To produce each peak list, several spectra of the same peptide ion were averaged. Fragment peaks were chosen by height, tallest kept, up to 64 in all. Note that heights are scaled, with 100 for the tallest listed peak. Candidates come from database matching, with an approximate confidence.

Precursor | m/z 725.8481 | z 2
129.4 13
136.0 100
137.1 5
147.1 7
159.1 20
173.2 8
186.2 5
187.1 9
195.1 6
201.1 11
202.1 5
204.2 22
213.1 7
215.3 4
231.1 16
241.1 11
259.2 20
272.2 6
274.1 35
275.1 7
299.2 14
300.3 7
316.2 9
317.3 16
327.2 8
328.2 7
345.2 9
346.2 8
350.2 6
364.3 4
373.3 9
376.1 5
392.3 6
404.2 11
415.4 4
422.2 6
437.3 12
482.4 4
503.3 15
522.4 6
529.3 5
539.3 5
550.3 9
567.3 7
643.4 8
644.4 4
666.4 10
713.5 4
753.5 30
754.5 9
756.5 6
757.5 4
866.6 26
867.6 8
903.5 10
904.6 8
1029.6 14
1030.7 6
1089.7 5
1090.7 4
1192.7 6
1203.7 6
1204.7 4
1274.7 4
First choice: EEYYLSYWIGK
Conf.: 0.99
Modifications: none; Formula: C71H95N13O20; Theoretical neutral mass: 1449.6816 Da; Residues whose order the peaks leave open: none
Peaks accounted for: 136.0 -> Y immonium, 147.1 -> y1, 159.1 -> W immonium, 186.2 -> y2-H2O, 187.1 -> y2-NH3, 204.2 -> y2, 231.1 -> a2, 241.1 -> b2-H2O, 259.2 -> b2, 299.2 -> y3-H2O, 317.3 -> y3, 404.2 -> b3-H2O, 422.2 -> b3, 503.3 -> y4, 567.3 -> b4-H2O, 666.4 -> y5, 753.5 -> y6, 754.5 -> y6 M+1, 866.6 -> y7, 867.6 -> y7 M+1, 1029.6 -> y8, 1030.7 -> y8 M+1, 1192.7 -> y9

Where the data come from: Species: Zea mays. Precursors were fragmented using HCD. The fragment scans are low resolution (about ±0.5 m/z).